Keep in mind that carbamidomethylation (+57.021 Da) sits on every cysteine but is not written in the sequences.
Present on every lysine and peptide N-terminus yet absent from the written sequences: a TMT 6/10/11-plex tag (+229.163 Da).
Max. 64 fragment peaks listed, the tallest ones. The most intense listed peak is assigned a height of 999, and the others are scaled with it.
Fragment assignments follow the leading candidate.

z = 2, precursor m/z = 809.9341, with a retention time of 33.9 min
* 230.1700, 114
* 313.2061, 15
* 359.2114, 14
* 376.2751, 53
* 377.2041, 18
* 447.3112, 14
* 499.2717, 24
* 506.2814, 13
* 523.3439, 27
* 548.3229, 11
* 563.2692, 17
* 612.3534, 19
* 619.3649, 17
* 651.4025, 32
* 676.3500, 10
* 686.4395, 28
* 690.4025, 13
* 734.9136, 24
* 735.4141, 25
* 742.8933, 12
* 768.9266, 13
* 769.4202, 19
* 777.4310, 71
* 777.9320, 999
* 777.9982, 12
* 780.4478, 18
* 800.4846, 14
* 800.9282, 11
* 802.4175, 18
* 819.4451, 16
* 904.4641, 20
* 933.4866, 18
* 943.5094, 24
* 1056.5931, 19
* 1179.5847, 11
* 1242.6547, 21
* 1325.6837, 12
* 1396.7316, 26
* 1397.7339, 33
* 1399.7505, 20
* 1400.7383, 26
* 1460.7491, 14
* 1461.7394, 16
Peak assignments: 376.28 = y1 +K; 523.34 = y2 +F; 651.40 = y3 +Q; 780.45 = y4 +E; 943.51 = y5 +Y; 1056.59 = y6 +L; 1242.65 = y8 +GE; 377.20 = b1 +M(ox); 563.27 = b3 +GE; 676.35 = b4 +L; 499.27 = b3-CH4SO; 612.35 = b4-CH4SO; 904.46 = b6-CH4SO; 1179.58 = b8-CH4SO; 777.93 = precursor-CH4SO^2+; 800.93 = precursor-H2O^2+; 230.17 = intact tag
Leading candidate: M(ox)GELYEQFK
Reliability: 0.90
PTMs: oxidation on M1
Error: +3.6 ppm
Backbone bonds with an ion: 7 of 8
Neutral mass: 1617.854 Da
Stretches of unproven order: G2-E3

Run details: The sample was prepared from Oceanidesulfovibrio marinus. Recorded for this sample: run type: fraction series; strain: CS1; material: cells. Proteolysis: trypsin. The peptide ions were fragmented by HCD; the mass spectrometer was Q Exactive Plus.